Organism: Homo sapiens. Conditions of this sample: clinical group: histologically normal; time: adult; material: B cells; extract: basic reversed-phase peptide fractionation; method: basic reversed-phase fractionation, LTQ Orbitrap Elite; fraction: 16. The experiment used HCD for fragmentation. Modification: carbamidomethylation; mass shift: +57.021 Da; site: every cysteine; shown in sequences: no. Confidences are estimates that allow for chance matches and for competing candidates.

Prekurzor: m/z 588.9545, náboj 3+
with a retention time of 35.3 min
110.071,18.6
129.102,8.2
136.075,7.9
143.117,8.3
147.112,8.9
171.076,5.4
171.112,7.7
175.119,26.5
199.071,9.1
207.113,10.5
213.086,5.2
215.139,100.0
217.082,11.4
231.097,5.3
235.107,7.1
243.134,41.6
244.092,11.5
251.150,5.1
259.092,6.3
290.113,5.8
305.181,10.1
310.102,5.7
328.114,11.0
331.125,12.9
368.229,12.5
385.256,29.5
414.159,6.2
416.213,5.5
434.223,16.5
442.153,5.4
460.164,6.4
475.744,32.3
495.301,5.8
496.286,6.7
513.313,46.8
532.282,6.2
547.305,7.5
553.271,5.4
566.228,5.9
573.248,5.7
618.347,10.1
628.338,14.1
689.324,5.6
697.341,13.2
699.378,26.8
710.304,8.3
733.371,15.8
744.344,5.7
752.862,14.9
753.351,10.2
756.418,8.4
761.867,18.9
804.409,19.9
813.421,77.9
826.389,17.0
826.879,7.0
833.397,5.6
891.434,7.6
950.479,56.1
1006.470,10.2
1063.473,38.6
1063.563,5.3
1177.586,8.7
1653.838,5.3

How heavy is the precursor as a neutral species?
In daltons, 1763.842, from (m/z − 1.00728) × 3.

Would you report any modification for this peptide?
No, there is none to report.

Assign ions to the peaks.
175.12 (y1 +R), 385.26 (y3 +PL), 513.31 (y4 +Q), 628.34 (y5 +D), 699.38 (y6 +A), 813.42 (y7 +N), 950.48 (y8 +H), 475.74 (y8(2+)), 1063.56 (y9 +L), 532.28 (y9(2+)), 697.34 (y12(2+) +SEN), 761.87 (y13(2+) +E), 826.39 (y14(2+) +E), 243.13 (b2 +LE), 368.23 (y3-NH3), 495.30 (y4-H2O), 496.29 (y4-NH3), 752.86 (y13-H2O(2+)), 753.35 (y13-NH3(2+)), 215.14 (a2), 199.07 (int ES-H2O), 217.08 (int ES), 231.10 (int EE-CO), 244.09 (int EN), 251.15 (int LH), 259.09 (int EE), 331.13 (int SEN), 460.16 (int ESEN), 110.07 (imm(H))

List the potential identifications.
1) LEESENLHNADQPLR (0.99)

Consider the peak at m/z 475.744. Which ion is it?
m/z: 475.744 | Ion: y8(2+) | Description: the last 8 residues (HNADQPLR), charge 2+

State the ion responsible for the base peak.
m/z 215.139 is identified as a2, representing the first 2 residues (LE), charge 1+, minus CO.

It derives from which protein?
Eukaryotic translation initiation factor 3 subunit C-like protein (EIF3CL, B5ME19), residues 426 to 440 (not unique: other genes encoding it, 1).